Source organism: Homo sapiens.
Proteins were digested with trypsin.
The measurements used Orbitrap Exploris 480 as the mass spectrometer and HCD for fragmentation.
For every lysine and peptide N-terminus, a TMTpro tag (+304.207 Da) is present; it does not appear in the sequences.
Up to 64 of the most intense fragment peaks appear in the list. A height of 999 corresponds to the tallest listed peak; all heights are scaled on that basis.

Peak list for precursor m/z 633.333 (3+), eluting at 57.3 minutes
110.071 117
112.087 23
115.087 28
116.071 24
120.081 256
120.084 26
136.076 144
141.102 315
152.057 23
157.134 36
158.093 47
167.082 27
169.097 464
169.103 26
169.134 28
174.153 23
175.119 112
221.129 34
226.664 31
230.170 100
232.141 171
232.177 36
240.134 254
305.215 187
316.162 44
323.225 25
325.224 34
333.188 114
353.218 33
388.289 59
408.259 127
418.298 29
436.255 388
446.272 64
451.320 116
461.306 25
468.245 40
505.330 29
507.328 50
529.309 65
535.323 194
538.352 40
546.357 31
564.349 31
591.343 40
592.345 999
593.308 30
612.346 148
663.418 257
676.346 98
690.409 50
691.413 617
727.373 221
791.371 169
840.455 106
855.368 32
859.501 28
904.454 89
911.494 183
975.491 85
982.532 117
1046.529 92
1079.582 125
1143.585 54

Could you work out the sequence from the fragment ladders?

The precursor appears at m/z 633.333 with charge 3+; its neutral mass is 1896.977 Da.

With water plus a proton (19.018) as the starting point, the y ladder from the C-terminus reads:
y1 175.119: +156.101 = R
y2 232.141: +57.022 = G
y3 333.188: +101.047 = T
y4 446.272: +113.084 = L/I
y5 593.308: +147.036 = M(+15.99)
y7 855.368: +262.060 = possibly D + M(+15.99) (order not shown)
Final y -> MH+: 1042.62 = an unread stretch

b series, read from the N-terminus, beginning at a proton (1.007):
b1 436.255: +435.248 = M with the terminal +304.21
b2 535.323: +99.068 = V
b3 592.345: +57.022 = G
b4 691.413: +99.068 = V
b6 859.501: +168.088 = possibly A + P (order not shown)

The complement of y 855.368 lies 184.12 from b 859.501: possibly A + L/I (order not shown)

The steps fix MVGV[168.088 Da][184.12 Da][262.060 Da]M(+15.99)LTGR, where a mass stands for residues that they leave open. L = Leu or Ile.

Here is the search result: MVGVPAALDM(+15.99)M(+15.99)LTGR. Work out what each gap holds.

168.088 Da is PA, whose residues add up to 168.090.
184.12 Da is AL, whose residues add up to 184.121.
262.060 Da is DM(+15.99), whose residues add up to 262.062.
Calculated mass 1896.980 Da; observed 1896.977 Da.

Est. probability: 99%
Explained peaks:
112.09 → immonium R-NH3
141.10 → int(PA-CO)
158.09 → y1-NH3
169.10 → int(PA)
175.12 → y1
232.14 → y2
240.13 → int(PAA)
305.22 → intact tag
316.16 → y3-NH3
333.19 → y3
353.22 → int(VGVP)
408.26 → a1
436.26 → b1
446.27 → y4
468.25 → int(PAALD)
507.33 → a2
529.31 → y5-CH4SO
535.32 → b2
564.35 → a3
592.35 → b3
593.31 → y5
663.42 → a4
676.35 → y6-CH4SO
691.41 → b4
791.37 → y7-CH4SO
855.37 → y7
859.50 → b6
904.45 → y8-CH4SO
975.49 → y9-CH4SO
1046.53 → y10-CH4SO
1143.59 → y11-CH4SO